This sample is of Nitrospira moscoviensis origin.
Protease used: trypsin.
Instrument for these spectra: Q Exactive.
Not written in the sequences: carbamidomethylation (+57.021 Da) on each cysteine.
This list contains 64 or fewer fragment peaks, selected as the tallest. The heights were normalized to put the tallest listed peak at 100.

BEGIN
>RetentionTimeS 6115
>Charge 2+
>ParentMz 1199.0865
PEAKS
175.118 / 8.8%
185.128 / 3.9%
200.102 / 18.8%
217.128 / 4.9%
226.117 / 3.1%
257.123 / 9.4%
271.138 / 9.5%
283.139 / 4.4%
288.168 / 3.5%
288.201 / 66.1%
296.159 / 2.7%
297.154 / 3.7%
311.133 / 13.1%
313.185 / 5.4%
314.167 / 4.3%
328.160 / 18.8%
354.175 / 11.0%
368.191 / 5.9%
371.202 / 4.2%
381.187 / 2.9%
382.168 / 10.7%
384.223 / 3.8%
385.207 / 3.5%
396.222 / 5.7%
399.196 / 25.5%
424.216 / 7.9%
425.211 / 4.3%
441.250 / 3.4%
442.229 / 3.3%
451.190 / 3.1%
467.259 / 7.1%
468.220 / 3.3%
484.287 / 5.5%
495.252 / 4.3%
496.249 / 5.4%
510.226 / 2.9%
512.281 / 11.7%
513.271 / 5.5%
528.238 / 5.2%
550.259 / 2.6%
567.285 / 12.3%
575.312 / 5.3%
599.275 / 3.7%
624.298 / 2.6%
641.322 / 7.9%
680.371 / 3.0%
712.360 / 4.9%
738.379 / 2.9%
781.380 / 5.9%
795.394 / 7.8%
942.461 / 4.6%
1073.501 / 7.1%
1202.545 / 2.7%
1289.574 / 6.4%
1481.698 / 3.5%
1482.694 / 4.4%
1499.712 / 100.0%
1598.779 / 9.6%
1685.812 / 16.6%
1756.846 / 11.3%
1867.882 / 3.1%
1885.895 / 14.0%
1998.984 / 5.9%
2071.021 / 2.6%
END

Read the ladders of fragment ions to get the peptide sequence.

The neutral mass is 2396.158 Da for the 2+ precursor at m/z 1199.0865.

We read the y series from the C-terminus, starting from water plus a proton (19.018):
y1 175.118: +156.100 = R
y2 288.201: +113.083 = L/I
y? 575.312: +287.111 = perhaps T + W (order unknown)
y? 738.379: +163.067 = Y
y? 795.394: +57.015 = G
y? 942.461: +147.067 = F
y? 1073.501: +131.040 = M
y? 1202.545: +129.044 = E
y? 1289.574: +87.029 = S
y? 1499.712: +210.138 = perhaps L/I + P (order unknown)
y? 1598.779: +99.067 = V
y? 1685.812: +87.033 = S
y? 1756.846: +71.034 = A
y? 1885.895: +129.049 = E
y? 1998.984: +113.089 = L/I
Remaining mass between the last y ion and MH+: 398.18 = a gap that this step does not resolve

b series, N-terminal end first, starting from the mass of a proton (1.007):
b? 200.102: +199.095 = perhaps A + Q (order unknown)
b? 328.160: +128.058 = Q
b? 399.196: +71.036 = A
b? 512.281: +113.085 = L/I
b? 641.322: +129.041 = E
b? 712.360: +71.038 = A

The steps fix [199.095 Da]QALEASV[210.138 Da]SEMFGY[287.111 Da]LR, where a mass stands for residues that they leave open. L is written for L/I.

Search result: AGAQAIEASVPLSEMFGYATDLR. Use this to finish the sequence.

199.095 Da is AGA, whose residues add up to 199.096.
210.138 Da is PL, whose residues add up to 210.137.
287.111 Da is ATD, whose residues add up to 287.112.
The peptide's calculated mass is 2396.168 Da.

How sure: secure, 99%
Peaks accounted for: 175.118 is y1, 288.201 is y2, 575.312 is y5, 738.379 is y6, 795.394 is y7, 942.461 is y8, 1073.501 is y9, 1202.545 is y10, 1289.574 is y11, 1499.712 is y13, 1598.779 is y14, 1685.812 is y15, 1756.846 is y16, 1885.895 is y17, 1998.984 is y18, 200.102 is b3, 328.160 is b4, 399.196 is b5, 512.281 is b6, 641.322 is b7, 712.360 is b8, 1481.698 is y13-H2O, 1482.694 is y13-NH3, 1867.882 is y17-H2O, 311.133 is b4-NH3, 381.187 is b5-H2O, 382.168 is b5-NH3, 495.252 is b6-NH3, 624.298 is b7-NH3, 781.380 is b9-H2O, 371.202 is a5, 484.287 is a6, 185.128 is internal-AI, 257.123 is internal-GAQ, 271.138 is internal-AQA, 296.159 is internal-AIE-H2O, 313.185 is internal-QAI, 314.167 is internal-AIE, 384.223 is internal-AQAI, 385.207 is internal-AIEA, 442.229 is internal-QAIE